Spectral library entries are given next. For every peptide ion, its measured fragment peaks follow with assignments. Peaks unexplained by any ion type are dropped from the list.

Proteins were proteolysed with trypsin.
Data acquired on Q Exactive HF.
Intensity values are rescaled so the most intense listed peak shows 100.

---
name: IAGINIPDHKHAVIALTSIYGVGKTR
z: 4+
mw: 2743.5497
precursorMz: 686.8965
ions:
  197.1282: 23  # internal LT-H2O
  200.1398: 39  # internal IN-CO
  201.1230: 17  # internal SI
  213.0879: 7  # internal PD
  215.1399: 10  # internal LT
  228.1344: 27  # internal IN
  242.1501: 63  # b(3)+
  285.1578: 39  # internal GIN
  285.1907: 10  # internal VGK
  327.2378: 24  # a(4)+
  355.2385: 7  # b(4)+
  356.1911: 15  # internal AGIN
  390.7215: 9  # y(7)++
  441.2828: 11  # a(5)+
  452.2507: 19  # b(5)-NH3+
  461.2834: 27  # y(4)+
  469.2761: 14  # b(5)+
  478.2426: 10  # internal PDHK
  560.3554: 15  # y(5)+
  617.3746: 80  # y(6)+
  780.4390: 100  # y(7)+
  893.5169: 19  # y(8)+
  980.5530: 49  # y(9)+
  1081.5990: 50  # y(10)+
  1194.6788: 22  # y(11)+
  1265.7295: 26  # y(12)+
  1378.7979: 11  # y(13)+
P(correct): 99%